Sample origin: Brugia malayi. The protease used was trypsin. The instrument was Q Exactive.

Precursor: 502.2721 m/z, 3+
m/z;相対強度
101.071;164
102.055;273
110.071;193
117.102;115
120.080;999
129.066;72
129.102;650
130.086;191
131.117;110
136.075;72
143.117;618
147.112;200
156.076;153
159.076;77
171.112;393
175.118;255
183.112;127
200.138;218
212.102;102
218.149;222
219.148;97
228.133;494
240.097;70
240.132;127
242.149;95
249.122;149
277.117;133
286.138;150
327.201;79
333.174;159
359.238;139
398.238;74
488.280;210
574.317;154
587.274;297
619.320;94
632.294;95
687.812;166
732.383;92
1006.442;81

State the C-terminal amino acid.
K (lysine).

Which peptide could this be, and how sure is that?
AVVQVFEGTAGIDAK
Match confidence: firm, 99%

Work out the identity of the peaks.
101.071 = Imm-Q; 102.055 = Imm-E; 120.080 = Imm-F; 129.102 = y1-H2O; 130.086 = y1-NH3; 143.117 = a2; 147.112 = y1; 171.112 = b2; 200.138 = y2-H2O; 218.149 = y2; 286.138 = internal GID; 327.201 = internal VVQ; 333.174 = y3; 398.238 = b4; 574.317 = y6; 732.383 = y8
Probably mixed in: LQEKEEEMEALR (3+, m/z 502.25): 175.118 = y1; 242.149 = b2; 359.238 = y3; 488.280 = y4; 619.320 = y5; 1006.442 = y8